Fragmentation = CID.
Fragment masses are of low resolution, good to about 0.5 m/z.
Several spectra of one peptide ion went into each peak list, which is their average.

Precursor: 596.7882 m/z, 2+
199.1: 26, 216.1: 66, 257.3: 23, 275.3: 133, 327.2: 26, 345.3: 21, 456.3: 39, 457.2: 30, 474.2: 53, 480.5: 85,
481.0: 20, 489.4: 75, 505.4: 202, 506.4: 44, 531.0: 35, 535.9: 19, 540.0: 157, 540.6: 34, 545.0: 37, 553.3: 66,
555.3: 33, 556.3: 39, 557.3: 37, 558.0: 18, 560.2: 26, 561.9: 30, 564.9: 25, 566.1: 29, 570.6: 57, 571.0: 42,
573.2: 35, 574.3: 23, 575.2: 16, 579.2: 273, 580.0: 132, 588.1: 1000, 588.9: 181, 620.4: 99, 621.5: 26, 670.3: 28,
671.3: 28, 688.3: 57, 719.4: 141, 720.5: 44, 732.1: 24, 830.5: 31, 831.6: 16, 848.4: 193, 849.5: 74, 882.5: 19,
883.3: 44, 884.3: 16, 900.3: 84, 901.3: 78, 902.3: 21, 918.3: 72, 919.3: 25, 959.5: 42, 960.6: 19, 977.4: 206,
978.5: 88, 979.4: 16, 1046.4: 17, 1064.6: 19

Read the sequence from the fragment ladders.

Precursor neutral mass is 1191.562 Da (m/z 596.7882, charge state 2+).

Beginning at water plus a proton (19.018), read the y ions from the C-terminus:
y2 275.3: +256.3 = perhaps K/Q + K/Q
y4 505.4: +230.1 = a gap that may be D + D, or E + T, or M + V (this step gives no order)
y5 620.4: +115.0 = D
y6 719.4: +99.0 = V
y7 848.4: +129.0 = E
y8 977.4: +129.0 = E
The last y ion falls 215.2 short of MH+, which corresponds to a gap that may be K/Q + S, or N + T (this step gives no order)

For the b series, read from the N-terminus and start from a proton (1.007):
b2 216.1: +215.1 = a gap that may be K/Q + S, or N + T (this step gives no order)
b3 345.3: +129.2 = E
b4 474.2: +128.9 = E
b5 573.2: +99.0 = V
b6 688.3: +115.1 = D
b8 918.3: +230.0 = a gap that may be D + D, or E + T, or M + V (this step gives no order)
b9 1046.4: +128.1 = K/Q
(MH+ - H2O) less the final b ion: 128.2 = K/Q

What the steps support is {215.1}EEVD{230.0}(K/Q)(K/Q); they leave the rest open.

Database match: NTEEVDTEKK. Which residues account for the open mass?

NT accounts for the 215.1 gap (calc. 215.091).
TE accounts for the 230.0 gap (calc. 230.090).
The peptide's calculated mass is 1191.562 Da.

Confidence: 99%
Marked peaks:
199.1	b2-17
216.1	b2
257.3	y2-18
275.3	y2
327.2	b3-18
345.3	b3
456.3	b4-18
474.2	b4
480.5	y8-18^2+
489.4	y8^2+
505.4	y4
506.4	y4 iso1
540.0	y9^2+
555.3	b5-18
556.3	b5-17
573.2	b5
588.1	parent-18^2+
620.4	y5
621.5	y5 iso1
670.3	b6-18
671.3	b6-17
688.3	b6
719.4	y6
720.5	y6 iso1
830.5	y7-18
831.6	y7-18 iso1
848.4	y7
849.5	y7 iso1
900.3	b8-18
918.3	b8
919.3	b8 iso1
959.5	y8-18
977.4	y8
978.5	y8 iso1
1046.4	b9